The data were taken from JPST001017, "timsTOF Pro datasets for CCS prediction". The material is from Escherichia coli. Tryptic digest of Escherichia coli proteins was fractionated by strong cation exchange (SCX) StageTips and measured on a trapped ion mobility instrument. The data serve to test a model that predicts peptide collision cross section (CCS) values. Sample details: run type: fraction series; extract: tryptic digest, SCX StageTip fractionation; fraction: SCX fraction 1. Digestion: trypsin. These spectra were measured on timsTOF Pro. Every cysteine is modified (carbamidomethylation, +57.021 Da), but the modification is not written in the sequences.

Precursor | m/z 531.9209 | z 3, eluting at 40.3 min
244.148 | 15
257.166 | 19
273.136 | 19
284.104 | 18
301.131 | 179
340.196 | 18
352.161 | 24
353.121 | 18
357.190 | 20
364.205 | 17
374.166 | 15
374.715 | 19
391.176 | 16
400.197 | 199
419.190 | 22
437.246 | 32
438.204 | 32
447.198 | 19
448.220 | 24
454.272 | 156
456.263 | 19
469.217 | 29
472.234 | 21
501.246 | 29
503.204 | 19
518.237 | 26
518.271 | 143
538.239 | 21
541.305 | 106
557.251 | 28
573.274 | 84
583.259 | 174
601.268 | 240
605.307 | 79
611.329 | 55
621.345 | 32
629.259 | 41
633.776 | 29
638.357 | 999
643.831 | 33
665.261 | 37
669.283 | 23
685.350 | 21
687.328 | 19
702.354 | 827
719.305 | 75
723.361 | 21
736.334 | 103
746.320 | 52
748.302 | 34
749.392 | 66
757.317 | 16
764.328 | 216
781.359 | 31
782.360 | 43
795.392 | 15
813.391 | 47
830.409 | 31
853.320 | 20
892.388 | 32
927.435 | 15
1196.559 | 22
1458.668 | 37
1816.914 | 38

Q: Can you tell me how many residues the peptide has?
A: Residues: 13.

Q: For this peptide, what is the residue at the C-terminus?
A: It is arginine (R).

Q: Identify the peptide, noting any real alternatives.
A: YHVSNYQPSPM[Oxidation]VR
How sure: 0.99

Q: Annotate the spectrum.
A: a2 at 273.136, b2 at 301.131, b3 at 400.197, int(HVSN) at 438.204, y4-CH4SO at 454.272, b4-H2O at 469.217, y4-NH3 at 501.246, y4 at 518.271, y5-CH4SO at 541.305, a5 at 573.274, b5-H2O at 583.259, b5 at 601.268, y5 at 605.307, y6-CH4SO at 638.357, y6 at 702.354, a6 at 736.334, b6-H2O at 746.320, b6 at 764.328, y7-NH3 at 813.391, y7 at 830.409, b7 at 892.388